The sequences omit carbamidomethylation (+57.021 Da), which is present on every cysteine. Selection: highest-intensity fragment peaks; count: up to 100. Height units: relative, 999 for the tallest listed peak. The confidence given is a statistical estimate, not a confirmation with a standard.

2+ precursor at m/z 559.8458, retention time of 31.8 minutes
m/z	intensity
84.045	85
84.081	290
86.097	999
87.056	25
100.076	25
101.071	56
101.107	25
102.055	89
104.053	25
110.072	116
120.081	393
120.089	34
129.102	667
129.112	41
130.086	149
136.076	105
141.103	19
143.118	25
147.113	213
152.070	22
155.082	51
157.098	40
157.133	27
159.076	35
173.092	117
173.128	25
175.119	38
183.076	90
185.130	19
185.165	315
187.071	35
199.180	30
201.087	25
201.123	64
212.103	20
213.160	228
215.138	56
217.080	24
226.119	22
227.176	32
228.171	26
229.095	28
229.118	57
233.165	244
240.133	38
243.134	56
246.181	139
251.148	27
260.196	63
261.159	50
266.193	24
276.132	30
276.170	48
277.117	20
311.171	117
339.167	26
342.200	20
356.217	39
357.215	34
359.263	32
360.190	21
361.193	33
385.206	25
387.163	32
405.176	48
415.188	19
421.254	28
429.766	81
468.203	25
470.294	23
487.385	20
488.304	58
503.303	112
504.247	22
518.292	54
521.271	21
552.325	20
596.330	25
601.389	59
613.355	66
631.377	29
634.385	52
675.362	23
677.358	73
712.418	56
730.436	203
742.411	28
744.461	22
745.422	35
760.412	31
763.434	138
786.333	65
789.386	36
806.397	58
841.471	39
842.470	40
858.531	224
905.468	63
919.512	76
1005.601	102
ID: IFKELLEVK
Reliability: 0.99
PTMs: none
Elemental formula: C54H91N11O14
Matched intensity: 61%
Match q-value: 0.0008
Source protein: Glucose-6-phosphate isomerase (pgi, E6ME30)
Protein positions: 152-160
Protein's organism: Pseudoramibacter alactolyticus
Ion assignments: 84.045 = immonium E-H2O, 84.081 = immonium K-NH3, 86.097 = immonium L/I, 101.107 = immonium K, 102.055 = immonium E, 120.081 = immonium F, 129.102 = y1-H2O+, 130.086 = y1-NH3+, 147.113 = y1+, 199.180 = int LL-CO, 201.123 = int EV-CO, 215.138 = int EL-CO, 227.176 = int LL, 228.171 = y2-H2O+, 229.118 = int EV, 233.165 = a2+, 243.134 = int EL, 246.181 = y2+, 261.159 = b2+, 276.170 = int FK, 342.200 = int LEV, 356.217 = int ELL, 357.215 = y3-H2O+, 421.254 = y7-NH3++, 429.766 = y7++, 470.294 = y4-H2O+, 488.304 = y4+, 503.303 = y8++, 518.292 = b4+, 601.389 = y5+, 631.377 = b5+, 712.418 = y6-H2O+, 730.436 = y6+, 744.461 = b6+, 858.531 = y7+, 1005.601 = y8+

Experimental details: The study covers Anaerostipes caccae and Pseudoramibacter alactolyticus. Sample conditions: material: cells; time: mid-exponential phase. The protein sample was treated with trypsin for digestion. Note that the data were acquired on Q Exactive with HCD fragmentation.